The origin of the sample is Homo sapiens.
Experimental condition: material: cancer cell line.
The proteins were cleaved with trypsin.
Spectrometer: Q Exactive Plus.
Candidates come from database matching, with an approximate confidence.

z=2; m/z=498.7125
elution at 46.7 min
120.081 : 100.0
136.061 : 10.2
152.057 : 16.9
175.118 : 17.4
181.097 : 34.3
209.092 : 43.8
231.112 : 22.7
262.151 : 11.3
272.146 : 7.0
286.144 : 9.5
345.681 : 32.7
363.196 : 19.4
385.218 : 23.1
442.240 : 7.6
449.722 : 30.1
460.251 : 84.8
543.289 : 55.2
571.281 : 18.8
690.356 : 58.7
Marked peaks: 175.12 -> y1, 262.15 -> y2, 363.20 -> y3, 460.25 -> y4, 209.09 -> b2, 442.24 -> y4-H2O, 543.29 -> y5-H3PO4, 272.15 -> y5-H3PO4 2+, 690.36 -> y6-H3PO4, 345.68 -> y6-H3PO4 2+, 181.10 -> a2, 449.72 -> prec-H3PO4 2+, 120.08 -> imm. F
Call: (-17.03)-QPFT(+79.97)PTSR [almost certain, 99%]
Theoretical neutral mass: 995.4114 Da | Share of listed intensity explained: 83% | Cleavages seen: 5 of 7 | Protein: Nuclear pore complex protein Nup107 (NUP107, P57740) | Observed mass: 995.410 Da